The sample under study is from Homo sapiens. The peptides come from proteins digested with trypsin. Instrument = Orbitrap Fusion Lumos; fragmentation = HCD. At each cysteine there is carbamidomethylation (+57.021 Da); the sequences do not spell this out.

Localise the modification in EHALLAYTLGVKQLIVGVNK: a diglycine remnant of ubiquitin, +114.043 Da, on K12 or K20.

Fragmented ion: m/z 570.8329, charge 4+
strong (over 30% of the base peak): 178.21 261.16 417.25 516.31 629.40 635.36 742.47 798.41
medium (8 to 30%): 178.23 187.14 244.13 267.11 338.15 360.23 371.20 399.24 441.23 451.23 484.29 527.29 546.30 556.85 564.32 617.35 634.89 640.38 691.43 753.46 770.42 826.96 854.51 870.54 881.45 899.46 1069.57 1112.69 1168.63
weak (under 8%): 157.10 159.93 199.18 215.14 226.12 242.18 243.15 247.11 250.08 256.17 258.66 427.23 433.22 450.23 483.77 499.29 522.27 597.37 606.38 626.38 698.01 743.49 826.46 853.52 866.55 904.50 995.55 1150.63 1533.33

It is on K12, making the peptide EHALLAYTLGVK[+114.0429]QLIVGVNK. y4 at 417.25, y5 at 516.31 and y6 at 629.40: consistent with K12, not with K20.

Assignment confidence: 99%
What each peak is: [(157.10, "internal-GV"), (187.14, "internal-TL-28"), (215.14, "internal-TL"), (226.12, "b4^2"), (243.15, "y2-18"), (244.13, "y2-17"), (256.17, "internal-VGV"), (258.66, "y5^2"), (261.16, "y2"), (267.11, "b2"), (338.15, "b3"), (360.23, "y3"), (371.20, "internal-K[+114.0429]Q"), (399.24, "y4-18"), (417.25, "y4"), (433.22, "b4-18"), (441.23, "b8-18^2"), (450.23, "b8^2"), (451.23, "b4"), (484.29, "internal-K[+114.0429]QL"), (499.29, "y5-17"), (516.31, "y5"), (546.30, "b5-18"), (556.85, "y9^2"), (564.32, "b5"), (597.37, "internal-K[+114.0429]QLI"), (606.38, "y10^2"), (617.35, "b6-18"), (626.38, "y11-17^2"), (629.40, "y6"), (634.89, "y11^2"), (635.36, "b6"), (691.43, "y12^2"), (742.47, "y7"), (770.42, "a7"), (798.41, "b7"), (826.46, "b14^2"), (826.96, "b14^2 13C"), (853.52, "y8-17"), (870.54, "y8"), (881.45, "b8-18"), (899.46, "b8"), (1069.57, "b10"), (1112.69, "y9"), (1150.63, "b11-18"), (1168.63, "b11")]